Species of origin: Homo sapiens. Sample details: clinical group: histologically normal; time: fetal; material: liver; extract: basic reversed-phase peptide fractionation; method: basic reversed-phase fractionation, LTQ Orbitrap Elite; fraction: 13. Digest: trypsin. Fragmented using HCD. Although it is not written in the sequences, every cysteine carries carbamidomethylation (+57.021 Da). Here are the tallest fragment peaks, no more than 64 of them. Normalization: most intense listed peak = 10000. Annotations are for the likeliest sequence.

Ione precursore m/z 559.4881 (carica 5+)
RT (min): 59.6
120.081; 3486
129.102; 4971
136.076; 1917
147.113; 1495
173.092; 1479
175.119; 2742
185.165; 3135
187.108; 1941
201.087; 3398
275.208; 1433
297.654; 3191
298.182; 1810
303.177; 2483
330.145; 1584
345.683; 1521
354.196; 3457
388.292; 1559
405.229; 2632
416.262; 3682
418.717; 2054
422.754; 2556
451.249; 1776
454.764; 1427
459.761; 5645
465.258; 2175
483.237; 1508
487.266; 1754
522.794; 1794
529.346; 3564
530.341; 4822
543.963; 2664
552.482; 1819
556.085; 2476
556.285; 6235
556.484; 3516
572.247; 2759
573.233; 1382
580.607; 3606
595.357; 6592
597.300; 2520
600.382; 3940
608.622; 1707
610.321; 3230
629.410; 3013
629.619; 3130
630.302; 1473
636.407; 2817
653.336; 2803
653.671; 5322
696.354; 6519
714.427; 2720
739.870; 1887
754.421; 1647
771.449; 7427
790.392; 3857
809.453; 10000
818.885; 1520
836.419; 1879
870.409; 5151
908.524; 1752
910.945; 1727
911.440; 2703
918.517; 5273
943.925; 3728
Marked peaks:
y1+ 175.119
b5++ 297.654
b6-NH3++ 345.683
b6++ 354.196
b7++ 418.717
y7++ 422.754
b4+ 465.258
b8++ 483.237
y9++ 522.794
y4+ 530.341
precursor-NH3^5 556.085
precursor-NH3^5 isotope 556.285
precursor-NH3^5 2nd isotope 556.484
y16+++ 610.321
y5+ 629.410
y17+++ 653.336
y17+++ isotope 653.671
y18+++ 696.354
b14++ 818.885
b7+ 836.419
b16++ 910.945
b16++ isotope 911.440
Proposed peptide: KAQHELEEAEERADIAESQVNKLR
Confidence in the match: 0.99
Chemical formula: C116H193N37O43
Error: -0.4 ppm
Cleavages seen: 12 of 23
Measured neutral mass: 2792.404 Da